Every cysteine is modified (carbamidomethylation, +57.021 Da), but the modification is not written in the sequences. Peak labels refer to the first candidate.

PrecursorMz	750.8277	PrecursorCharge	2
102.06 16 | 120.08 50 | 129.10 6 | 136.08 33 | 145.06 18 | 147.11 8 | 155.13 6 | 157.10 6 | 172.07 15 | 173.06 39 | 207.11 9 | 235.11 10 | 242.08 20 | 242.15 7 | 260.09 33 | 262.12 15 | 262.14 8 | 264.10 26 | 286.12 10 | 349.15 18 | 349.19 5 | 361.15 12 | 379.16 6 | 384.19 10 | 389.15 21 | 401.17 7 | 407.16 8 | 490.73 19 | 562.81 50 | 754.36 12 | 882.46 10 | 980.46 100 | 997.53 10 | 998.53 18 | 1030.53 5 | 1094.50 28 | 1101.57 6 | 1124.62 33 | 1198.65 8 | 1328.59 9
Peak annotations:
- 147.11: y1 +K
- 262.14: y2 +D
- 754.36: y6
- 980.46: y8 +PE
- 490.73: y8^2
- 1094.50: y9 +N
- 1328.59: y11 +SF
- 173.06: b1 +[Carbamyl]-E
- 260.09: b2 +S
- 407.16: b3 +F
- 129.10: y1-H2O
- 242.08: b2-H2O
- 389.15: b3-H2O
- 145.06: a1
- 379.16: a3
- 207.11: int. SF-CO
- 235.11: int. SF
- 262.12: int. FN
- 349.15: int. SFN
- 102.06: Imm-E
- 120.08: Imm-F
- 136.08: Imm-Y
Match: [Carbamyl]-ESFNPESYELDK (prob. 0.99)
Calculated mass: 1499.6416 Da
Mass error: -0.5 ppm
Backbone bonds with an ion: 7 of 11
Protein match: Selenide, water dikinase 1 (SEPHS1, P49903)
Protein positions: 5-16
Protein's organism: Homo sapiens
Residues the ladder does not order: P5-E6, S7-L10

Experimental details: The origin of the sample is Homo sapiens. Experimental condition: material: cells; strain: 143B.TK- and its rho0 derivative (mixed); method: SILAC labelling, Q Exactive; silac mix: rho0 cells versus parental 143B.TK- cells. Enzymatic digestion was performed using trypsin. Precursor fragmentation: HCD.